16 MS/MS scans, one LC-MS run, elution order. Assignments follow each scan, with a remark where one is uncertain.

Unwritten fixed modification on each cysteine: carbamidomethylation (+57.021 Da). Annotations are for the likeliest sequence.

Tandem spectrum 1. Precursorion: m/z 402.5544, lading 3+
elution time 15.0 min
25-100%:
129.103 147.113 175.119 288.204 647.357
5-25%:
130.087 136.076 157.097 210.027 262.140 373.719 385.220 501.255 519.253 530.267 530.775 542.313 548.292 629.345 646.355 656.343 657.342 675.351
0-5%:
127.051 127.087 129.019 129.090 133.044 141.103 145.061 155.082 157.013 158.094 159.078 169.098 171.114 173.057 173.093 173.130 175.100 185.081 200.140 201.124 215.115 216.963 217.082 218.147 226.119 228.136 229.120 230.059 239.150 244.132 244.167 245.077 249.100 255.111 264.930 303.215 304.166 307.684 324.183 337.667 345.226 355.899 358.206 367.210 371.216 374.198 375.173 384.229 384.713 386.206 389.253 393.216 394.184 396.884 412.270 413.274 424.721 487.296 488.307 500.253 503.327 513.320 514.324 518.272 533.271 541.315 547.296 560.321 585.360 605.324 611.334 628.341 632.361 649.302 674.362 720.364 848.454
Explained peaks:
* 175.119 = y1
* 288.204 = y2
* 389.253 = y3
* 605.324 = y5
* 720.364 = y6
* 848.454 = y7
* 424.721 = y7(2+)
* 358.206 = b3
* 158.094 = y1-17
* 530.267 = y9-18(2+)
* 530.775 = y9-17(2+)
* 239.150 = b2-18
* 396.884 = prec-17(3+)
Ranking:
1. KQTKDSETLR - 0.60

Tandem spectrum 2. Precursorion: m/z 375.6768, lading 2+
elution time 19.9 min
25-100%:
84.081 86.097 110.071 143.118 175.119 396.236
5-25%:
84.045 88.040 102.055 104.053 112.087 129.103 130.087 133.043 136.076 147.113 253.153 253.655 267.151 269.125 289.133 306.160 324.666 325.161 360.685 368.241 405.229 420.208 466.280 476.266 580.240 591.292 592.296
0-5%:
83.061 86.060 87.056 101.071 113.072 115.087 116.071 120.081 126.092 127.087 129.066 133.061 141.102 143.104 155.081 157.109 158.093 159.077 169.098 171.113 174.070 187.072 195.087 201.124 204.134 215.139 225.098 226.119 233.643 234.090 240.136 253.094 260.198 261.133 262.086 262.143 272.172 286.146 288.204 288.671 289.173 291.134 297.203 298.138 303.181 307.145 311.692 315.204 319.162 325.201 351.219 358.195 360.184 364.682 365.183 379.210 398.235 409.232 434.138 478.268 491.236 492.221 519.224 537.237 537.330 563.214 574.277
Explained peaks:
* 147.113 = y1
* 262.143 = y2
* 319.162 = y3
* 420.208 = y4
* 580.240 = y5
* 171.113 = b2
* 129.103 = y1-18
* 130.087 = y1-17
* 563.214 = y5-17
* 143.118 = a2
* 84.081 = immonium K-17
* 86.097 = immonium L/I
* 88.040 = immonium D
* 133.043 = immonium C(cam)
Ranking:
1. GLCTGDK - 0.80

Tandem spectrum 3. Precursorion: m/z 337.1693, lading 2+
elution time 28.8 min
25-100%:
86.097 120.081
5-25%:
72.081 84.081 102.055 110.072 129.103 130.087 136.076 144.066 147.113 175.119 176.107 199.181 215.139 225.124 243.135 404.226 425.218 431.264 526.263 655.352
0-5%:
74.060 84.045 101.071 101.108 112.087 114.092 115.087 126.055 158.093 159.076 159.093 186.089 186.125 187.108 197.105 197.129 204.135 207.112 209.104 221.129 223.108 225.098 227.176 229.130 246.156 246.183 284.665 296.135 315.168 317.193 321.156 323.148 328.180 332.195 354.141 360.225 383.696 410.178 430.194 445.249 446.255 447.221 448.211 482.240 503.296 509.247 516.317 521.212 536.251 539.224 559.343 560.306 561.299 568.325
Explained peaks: no assignments
Ranking: not identified

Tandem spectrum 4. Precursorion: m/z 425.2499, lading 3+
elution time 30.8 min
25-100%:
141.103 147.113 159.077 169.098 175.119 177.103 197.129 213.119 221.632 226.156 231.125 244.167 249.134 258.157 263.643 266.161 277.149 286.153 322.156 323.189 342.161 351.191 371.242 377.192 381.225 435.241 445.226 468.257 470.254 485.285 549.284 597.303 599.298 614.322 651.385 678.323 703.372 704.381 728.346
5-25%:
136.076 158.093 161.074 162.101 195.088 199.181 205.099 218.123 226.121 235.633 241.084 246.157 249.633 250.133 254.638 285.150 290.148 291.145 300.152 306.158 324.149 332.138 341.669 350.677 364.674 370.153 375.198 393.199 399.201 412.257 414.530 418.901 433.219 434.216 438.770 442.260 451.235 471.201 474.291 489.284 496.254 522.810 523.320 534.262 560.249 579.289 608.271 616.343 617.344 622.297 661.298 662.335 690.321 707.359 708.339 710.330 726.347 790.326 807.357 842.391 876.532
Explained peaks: no assignments
Ranking: no peptide assigned

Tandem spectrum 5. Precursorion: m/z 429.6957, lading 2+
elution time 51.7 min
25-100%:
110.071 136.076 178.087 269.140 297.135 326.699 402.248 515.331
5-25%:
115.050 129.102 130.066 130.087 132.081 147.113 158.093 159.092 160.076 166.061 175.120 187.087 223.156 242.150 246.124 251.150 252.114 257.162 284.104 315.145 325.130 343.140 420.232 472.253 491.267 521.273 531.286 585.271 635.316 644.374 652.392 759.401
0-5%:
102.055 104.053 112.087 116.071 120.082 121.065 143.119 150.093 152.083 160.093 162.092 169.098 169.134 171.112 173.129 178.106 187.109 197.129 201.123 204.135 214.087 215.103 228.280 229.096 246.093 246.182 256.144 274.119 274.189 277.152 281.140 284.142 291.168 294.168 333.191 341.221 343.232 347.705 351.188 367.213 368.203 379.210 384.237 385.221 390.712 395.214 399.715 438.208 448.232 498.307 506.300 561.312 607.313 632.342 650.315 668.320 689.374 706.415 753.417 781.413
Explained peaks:
* 147.113 = y1
* 204.135 = y2
* 291.168 = y3
* 438.208 = y4
* 585.271 = y5
* 274.119 = b2
* 129.102 = y1-18
* 130.087 = y1-17
* 187.109 = y2-17
* 521.273 = y5-64
* 246.124 = a2
* 104.053 = immonium M
* 120.082 = immonium F
* 159.092 = immonium W
* 160.093 = immonium W isotope
Ranking:
1. SWFM[Oxidation]SGK - 0.80
Looks chimeric with: RHTWSLYPVK (3+), giving y2 246.182, b2 294.168, y3 343.232, b3 395.214, y4 506.300, y6 706.415, b6 781.413

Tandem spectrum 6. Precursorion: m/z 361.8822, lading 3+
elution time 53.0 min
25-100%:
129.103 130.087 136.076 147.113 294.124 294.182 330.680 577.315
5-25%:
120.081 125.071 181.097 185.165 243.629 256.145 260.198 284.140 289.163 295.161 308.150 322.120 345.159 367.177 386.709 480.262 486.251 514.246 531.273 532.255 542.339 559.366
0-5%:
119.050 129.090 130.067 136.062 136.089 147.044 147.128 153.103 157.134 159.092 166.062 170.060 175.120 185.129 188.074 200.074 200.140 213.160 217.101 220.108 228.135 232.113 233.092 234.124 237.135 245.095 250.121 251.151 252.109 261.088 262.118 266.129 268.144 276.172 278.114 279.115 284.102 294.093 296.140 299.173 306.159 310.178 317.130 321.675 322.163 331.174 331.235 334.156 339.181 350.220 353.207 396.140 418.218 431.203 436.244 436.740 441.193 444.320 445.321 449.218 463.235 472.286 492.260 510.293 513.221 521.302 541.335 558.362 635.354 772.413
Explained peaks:
* 147.113 = y1
* 260.198 = y2
* 635.354 = y5
* 772.413 = y6
* 386.709 = y6(2+)
* 436.244 = y7(2+)
* 213.160 = b2
* 129.103 = y1-18
* 130.087 = y1-17
* 185.165 = a2
* 120.081 = immonium F
Ranking:
1. VIVHNFNLK - 0.85
Molecular formula: C51H82N14O12; Calculated monoisotopic mass: 1082.6237 Da; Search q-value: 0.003

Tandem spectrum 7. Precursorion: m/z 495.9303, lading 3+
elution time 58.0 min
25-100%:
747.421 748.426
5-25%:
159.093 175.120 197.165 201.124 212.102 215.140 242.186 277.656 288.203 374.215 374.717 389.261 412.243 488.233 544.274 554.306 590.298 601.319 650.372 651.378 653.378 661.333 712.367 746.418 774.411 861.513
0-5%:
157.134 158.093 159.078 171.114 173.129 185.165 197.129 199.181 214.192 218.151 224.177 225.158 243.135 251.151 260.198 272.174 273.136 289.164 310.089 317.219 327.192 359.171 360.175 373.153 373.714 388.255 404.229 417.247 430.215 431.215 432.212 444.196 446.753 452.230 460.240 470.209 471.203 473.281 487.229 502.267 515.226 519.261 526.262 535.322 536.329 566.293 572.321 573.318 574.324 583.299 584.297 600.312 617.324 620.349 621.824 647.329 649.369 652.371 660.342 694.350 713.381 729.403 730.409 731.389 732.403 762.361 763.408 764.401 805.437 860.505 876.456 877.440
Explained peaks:
* 218.151 = y2
* 404.229 = y3
* 519.261 = y4
* 590.298 = y5
* 661.333 = y6
* 774.411 = y7
* 544.274 = b5
* 712.367 = b7
* 201.124 = y2-17
* 526.262 = b5-18
* 694.350 = b7-18
* 159.093 = immonium W
Ranking:
1. KQASEPALAADWAK - 0.85
Molecular formula: C66H104N18O21; Calculated monoisotopic mass: 1484.7623 Da; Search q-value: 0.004

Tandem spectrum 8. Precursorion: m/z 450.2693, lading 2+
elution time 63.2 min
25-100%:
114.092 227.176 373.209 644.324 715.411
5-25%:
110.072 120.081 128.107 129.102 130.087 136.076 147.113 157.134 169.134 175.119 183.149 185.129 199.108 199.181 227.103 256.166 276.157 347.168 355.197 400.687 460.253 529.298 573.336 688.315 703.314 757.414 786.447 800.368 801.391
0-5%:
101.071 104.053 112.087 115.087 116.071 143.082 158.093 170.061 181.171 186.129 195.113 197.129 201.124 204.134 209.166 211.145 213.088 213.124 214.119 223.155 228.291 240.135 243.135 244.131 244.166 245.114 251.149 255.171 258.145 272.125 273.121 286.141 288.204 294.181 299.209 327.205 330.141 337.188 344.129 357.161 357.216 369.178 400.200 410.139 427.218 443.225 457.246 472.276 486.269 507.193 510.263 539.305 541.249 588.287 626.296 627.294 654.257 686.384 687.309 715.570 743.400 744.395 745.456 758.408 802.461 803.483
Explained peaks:
* 175.119 = y1
* 347.168 = y3
* 460.253 = y4
* 573.336 = y5
* 715.411 = y7
* 786.447 = y8
* 185.129 = b2
* 256.166 = b3
* 327.205 = b4
* 158.093 = y1-17
* 273.121 = y2-17
* 330.141 = y3-17
* 443.225 = y4-17
* 157.134 = a2
* 299.209 = a4
* 214.119 = int(AAA)
* 286.141 = int(LGD)
* 112.087 = immonium R-17
Ranking:
1. LAAALLGDR - 0.95
Molecular formula: C39H70N12O12; Calculated monoisotopic mass: 898.5236 Da; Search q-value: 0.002

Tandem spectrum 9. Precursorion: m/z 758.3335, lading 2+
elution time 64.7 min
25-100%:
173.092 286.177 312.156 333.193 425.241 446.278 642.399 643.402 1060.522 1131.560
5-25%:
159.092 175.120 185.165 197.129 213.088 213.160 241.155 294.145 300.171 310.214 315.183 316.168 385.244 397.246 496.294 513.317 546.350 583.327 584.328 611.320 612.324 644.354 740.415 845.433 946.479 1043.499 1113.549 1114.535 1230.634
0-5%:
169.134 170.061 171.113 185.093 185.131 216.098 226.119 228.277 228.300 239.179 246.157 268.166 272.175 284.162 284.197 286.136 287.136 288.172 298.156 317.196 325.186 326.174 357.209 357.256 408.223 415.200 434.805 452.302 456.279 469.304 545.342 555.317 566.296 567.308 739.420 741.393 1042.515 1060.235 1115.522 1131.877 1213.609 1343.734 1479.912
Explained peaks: no assignments
Ranking: unassigned

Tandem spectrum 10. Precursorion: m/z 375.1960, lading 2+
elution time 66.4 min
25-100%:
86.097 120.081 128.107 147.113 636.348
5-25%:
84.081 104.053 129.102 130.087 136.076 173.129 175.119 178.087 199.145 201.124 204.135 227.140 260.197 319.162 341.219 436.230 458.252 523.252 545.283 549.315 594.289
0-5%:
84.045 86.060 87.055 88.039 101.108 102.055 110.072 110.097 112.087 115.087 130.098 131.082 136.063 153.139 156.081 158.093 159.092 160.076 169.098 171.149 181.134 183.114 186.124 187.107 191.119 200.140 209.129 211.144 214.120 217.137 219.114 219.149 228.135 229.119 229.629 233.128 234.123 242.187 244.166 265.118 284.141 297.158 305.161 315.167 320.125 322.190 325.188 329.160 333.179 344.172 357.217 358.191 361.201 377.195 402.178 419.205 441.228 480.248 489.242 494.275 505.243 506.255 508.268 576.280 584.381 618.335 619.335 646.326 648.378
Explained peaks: no assignments
Ranking: unidentified

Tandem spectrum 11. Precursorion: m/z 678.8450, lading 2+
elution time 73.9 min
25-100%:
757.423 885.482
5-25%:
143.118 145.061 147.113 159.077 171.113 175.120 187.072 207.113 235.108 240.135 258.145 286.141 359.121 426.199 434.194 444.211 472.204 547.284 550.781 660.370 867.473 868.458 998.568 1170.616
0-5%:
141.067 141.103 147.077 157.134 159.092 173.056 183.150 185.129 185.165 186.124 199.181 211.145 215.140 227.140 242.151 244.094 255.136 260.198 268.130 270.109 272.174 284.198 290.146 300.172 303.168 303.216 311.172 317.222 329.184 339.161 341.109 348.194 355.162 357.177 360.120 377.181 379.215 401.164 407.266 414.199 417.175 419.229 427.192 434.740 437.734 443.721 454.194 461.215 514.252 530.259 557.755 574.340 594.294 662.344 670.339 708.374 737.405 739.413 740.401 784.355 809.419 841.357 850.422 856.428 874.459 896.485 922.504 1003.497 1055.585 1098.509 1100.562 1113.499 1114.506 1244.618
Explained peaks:
* 175.120 = y1
* 272.174 = y2
* 708.374 = y6
* 809.419 = y7
* 922.504 = y8
* 1170.616 = y10
* 187.072 = b2
* 270.109 = b3-18
* 417.175 = b4-18
* 530.259 = b5-18
* 159.077 = a2
* 670.339 = prec-17(2+)
Ranking:
1. GETFLTATTYPR - 0.80

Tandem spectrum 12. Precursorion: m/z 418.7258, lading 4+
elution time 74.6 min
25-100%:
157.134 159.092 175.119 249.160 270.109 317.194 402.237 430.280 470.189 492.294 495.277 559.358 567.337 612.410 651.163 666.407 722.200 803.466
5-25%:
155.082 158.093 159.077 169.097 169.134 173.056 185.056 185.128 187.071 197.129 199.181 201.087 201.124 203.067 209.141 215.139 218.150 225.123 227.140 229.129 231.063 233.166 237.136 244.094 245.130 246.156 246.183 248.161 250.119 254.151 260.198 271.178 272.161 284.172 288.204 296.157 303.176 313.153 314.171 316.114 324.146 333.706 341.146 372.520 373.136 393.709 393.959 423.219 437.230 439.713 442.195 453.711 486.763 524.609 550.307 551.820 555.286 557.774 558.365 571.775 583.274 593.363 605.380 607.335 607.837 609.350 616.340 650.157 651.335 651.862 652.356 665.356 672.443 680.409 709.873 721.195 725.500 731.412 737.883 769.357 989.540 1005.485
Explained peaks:
* 175.119 = y1
* 246.156 = y2
* 317.194 = y3
* 430.280 = y4
* 567.337 = y5
* 284.172 = y5(2+)
* 666.407 = y6
* 333.706 = y6(2+)
* 803.466 = y7
* 402.237 = y7(2+)
* 989.540 = y8
* 495.277 = y8(2+)
* 551.820 = y9(2+)
* 616.340 = y10(2+)
* 651.862 = y11(2+)
* 737.883 = y13(2+)
* 524.609 = y14(3+)
* 393.709 = y14(4+)
* 197.129 = b2
* 254.151 = b3
* 1005.485 = b9
* 158.093 = y1-17
* 229.129 = y2-17
* 550.307 = y5-17
* 486.763 = y8-17(2+)
* 607.335 = y10-18(2+)
* 169.134 = a2
* 155.082 = int(PG)
* 157.134 = int(LA-28)
* 159.077 = int(DA-28)
* 173.056 = int(GD)
* 185.128 = int(LA)
* 187.071 = int(DA)
* 201.087 = int(AE)
* 209.141 = int(HV-28)
* 237.136 = int(HV)
* 244.094 = int(GDA)
* 270.109 = int(PGD)
* 314.171 = int(AEL)
* 316.114 = int(DAE)
* 324.146 = int(WH)
* 341.146 = int(PGDA)
* 373.136 = int(GDAE)
* 437.230 = int(LWH)
* 470.189 = int(PGDAE)
* 583.274 = int(PGDAEL)
* 159.092 = immonium W
* 393.959 = y14(4+) isotope
* 607.837 = y10-18(2+) isotope
Ranking:
1. VPGDAELWHVHLAAR at M+1 - 0.90
Molecular formula: C76H115N23O20; Calculated monoisotopic mass: 1669.8689 Da

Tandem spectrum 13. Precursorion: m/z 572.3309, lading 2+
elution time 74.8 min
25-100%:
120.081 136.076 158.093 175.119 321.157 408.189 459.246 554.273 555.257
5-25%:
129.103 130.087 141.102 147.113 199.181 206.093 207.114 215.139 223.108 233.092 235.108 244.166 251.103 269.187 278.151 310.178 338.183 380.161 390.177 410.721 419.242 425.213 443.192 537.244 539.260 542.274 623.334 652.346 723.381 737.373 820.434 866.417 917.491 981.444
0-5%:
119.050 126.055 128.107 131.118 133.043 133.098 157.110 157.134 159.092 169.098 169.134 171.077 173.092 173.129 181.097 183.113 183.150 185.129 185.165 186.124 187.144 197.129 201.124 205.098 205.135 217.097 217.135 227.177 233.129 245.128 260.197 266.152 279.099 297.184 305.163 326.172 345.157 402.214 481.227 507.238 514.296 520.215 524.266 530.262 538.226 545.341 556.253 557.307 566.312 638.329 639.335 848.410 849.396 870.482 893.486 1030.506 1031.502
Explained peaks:
* 175.119 = y1
* 338.183 = y2
* 539.260 = y4
* 652.346 = y5
* 723.381 = y6
* 820.434 = y7
* 410.721 = y7(2+)
* 917.491 = y8
* 459.246 = y8(2+)
* 227.177 = b2
* 157.110 = y1-18
* 158.093 = y1-17
* 321.157 = y2-17
* 199.181 = a2
* 141.102 = int(PA-28)
* 157.134 = int(AI-28)
* 169.098 = int(PA)
* 173.129 = int(IS-28)
* 183.113 = int(IS-18)
* 185.129 = int(AI)
* 201.124 = int(IS)
* 266.152 = int(PPA)
* 136.076 = immonium Y
Ranking:
1. LLPPAISNYR - 0.95
Molecular formula: C53H86N14O14; Calculated monoisotopic mass: 1142.6448 Da; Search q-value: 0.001

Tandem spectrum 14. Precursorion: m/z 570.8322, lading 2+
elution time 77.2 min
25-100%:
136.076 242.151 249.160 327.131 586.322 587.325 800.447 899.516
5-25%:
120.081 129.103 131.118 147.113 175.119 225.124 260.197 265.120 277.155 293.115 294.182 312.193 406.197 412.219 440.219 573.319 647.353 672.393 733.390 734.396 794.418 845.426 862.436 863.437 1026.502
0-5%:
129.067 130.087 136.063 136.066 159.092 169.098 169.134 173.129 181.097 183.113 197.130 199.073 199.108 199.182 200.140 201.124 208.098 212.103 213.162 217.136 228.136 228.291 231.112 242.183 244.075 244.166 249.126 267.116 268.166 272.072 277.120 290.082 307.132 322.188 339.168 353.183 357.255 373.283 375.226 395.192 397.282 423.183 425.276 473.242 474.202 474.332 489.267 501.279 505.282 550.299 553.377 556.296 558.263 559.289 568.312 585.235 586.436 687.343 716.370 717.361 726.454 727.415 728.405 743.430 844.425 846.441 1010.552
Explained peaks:
* 175.119 = y1
* 573.319 = y5
* 672.393 = y6
* 743.430 = y7
* 800.447 = y8
* 899.516 = y9
* 242.151 = b2
* 556.296 = y5-17
* 1010.552 = y10-17
* 225.124 = b2-17
Ranking:
1. LQVGAVPAVMR - 0.90
Molecular formula: C50H89N15O13S; Calculated monoisotopic mass: 1139.6485 Da; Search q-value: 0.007
Looks chimeric with: LYEFPNDLK (2+), giving y1 147.113, y2 260.197, b2 277.155, y3 375.226, b3 406.197, y4 489.267, y5 586.322, y6 733.390, y7 862.436

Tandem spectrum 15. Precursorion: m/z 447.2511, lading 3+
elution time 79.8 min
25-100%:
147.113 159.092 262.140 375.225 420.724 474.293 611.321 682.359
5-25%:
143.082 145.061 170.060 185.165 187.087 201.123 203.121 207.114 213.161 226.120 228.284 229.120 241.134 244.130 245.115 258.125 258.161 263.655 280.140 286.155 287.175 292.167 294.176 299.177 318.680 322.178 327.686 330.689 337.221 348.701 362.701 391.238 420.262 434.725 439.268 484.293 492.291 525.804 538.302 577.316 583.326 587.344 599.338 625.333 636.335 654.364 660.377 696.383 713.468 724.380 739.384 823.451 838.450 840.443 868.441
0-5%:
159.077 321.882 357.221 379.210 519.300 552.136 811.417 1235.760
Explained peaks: no assignments
Ranking: unidentified

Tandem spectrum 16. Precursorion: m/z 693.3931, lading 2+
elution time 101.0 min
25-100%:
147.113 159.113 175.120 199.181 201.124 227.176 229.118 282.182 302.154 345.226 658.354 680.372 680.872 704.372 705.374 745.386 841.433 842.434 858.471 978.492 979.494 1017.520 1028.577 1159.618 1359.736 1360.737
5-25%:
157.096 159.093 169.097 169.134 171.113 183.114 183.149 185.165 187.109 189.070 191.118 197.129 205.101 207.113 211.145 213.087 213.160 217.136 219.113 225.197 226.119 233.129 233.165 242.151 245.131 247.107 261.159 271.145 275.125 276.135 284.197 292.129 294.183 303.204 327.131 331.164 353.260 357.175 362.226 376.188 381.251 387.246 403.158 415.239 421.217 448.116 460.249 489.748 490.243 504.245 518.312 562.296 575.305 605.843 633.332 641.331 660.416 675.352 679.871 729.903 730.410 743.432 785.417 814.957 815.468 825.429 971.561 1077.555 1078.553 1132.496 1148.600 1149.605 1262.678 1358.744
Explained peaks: no assignments
Ranking: no reliable match
A peptide near this m/z would explain some peaks: DLFAGLVPLAVHHAAAASSAR (3+), giving y1 175.120, b2 229.118, b3 376.188, b5 504.245, y6 562.296, y7 633.332, y8 704.372, y9 841.433, y10 978.492, y11 1077.555

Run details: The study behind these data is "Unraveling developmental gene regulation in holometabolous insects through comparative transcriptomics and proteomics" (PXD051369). Source species: Bombyx mori. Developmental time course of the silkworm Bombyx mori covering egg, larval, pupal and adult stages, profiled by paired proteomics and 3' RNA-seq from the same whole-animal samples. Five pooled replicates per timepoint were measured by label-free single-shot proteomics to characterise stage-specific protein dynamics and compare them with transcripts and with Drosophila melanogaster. The sample: material: whole animal; time: pupa, day 3 post-pupation; stage: pupa. enzyme=trypsin. Data were collected with HCD fragmentation on Orbitrap Exploris 480.